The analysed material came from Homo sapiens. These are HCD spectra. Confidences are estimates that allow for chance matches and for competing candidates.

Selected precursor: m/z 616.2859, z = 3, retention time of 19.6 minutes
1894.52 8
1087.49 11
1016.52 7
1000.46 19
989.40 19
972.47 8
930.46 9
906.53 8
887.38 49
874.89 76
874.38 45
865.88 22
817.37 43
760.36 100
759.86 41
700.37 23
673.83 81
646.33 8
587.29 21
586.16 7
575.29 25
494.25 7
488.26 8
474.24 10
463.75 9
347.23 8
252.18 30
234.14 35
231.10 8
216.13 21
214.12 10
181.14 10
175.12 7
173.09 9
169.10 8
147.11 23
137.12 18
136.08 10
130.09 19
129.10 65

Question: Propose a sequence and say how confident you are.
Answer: VNDGDMRLADGGATNQGR
Assignment confidence: confident, 99%

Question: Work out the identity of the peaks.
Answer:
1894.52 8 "unknown"
1087.49 11 "unknown"
1016.52 7 "unknown"
1000.46 19 "unknown"
989.40 19 "unknown"
972.47 8 "unknown"
930.46 9 "unknown"
906.53 8 "unknown"
887.38 49 "unknown"
874.89 76 "unknown"
874.38 45 "unknown"
865.88 22 "y17-NH3++"
817.37 43 "y16++"
760.36 100 "y8"
759.86 41 "y15++"
700.37 23 "unknown"
673.83 81 "y13++"
646.33 8 "y6"
587.29 21 "unknown"
586.16 7 "unknown"
575.29 25 "y5"
494.25 7 "unknown"
488.26 8 "unknown"
474.24 10 "y4"
463.75 9 "unknown"
347.23 8 "unknown"
252.18 30 "unknown"
234.14 35 "unknown"
231.10 8 "unknown"
216.13 21 "unknown"
214.12 10 "b2"
181.14 10 "unknown"
175.12 7 "y1"
173.09 9 "internal AT"
169.10 8 "unknown"
147.11 23 "unknown"
137.12 18 "unknown"
136.08 10 "unknown"
130.09 19 "unknown"
129.10 65 "unknown"

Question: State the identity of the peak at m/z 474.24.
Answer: Peak m/z 474.24 -> y4: the last 4 residues (NQGR), charge 1+.

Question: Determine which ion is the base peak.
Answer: m/z 760.36 is due to y8, that is, the last 8 residues (GGATNQGR), charge 1+.

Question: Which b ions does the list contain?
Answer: b2.

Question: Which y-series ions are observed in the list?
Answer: y1, y4, y5, y6, y8, y13, y15 and y16.